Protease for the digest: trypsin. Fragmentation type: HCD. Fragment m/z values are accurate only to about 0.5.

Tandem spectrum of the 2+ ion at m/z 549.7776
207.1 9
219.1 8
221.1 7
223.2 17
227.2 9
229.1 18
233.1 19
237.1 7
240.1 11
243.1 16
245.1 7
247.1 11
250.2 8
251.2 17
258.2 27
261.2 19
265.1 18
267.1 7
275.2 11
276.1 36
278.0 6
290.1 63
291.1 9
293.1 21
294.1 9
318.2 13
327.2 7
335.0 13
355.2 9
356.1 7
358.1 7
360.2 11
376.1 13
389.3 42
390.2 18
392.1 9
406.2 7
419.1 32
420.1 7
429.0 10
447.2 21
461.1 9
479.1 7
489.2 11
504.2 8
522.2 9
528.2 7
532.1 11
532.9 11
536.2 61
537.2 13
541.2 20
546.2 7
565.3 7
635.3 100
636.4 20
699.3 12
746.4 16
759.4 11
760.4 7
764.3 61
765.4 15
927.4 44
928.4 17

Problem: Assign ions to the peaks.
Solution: {"276.1": "y2+", "318.2": "y5++ or b3-NH3+", "335.0": "b3+", "389.3": "y3+", "447.2": "b4-NH3+", "536.2": "y4+", "537.2": "y4+ M+1", "546.2": "b5-NH3+", "635.3": "y5+", "636.4": "y5+ M+1", "764.3": "y6+", "765.4": "y6+ M+1", "927.4": "y7+", "928.4": "y7+ M+1"}

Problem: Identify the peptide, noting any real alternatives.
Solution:
#1 GNYEVFLEK (0.99)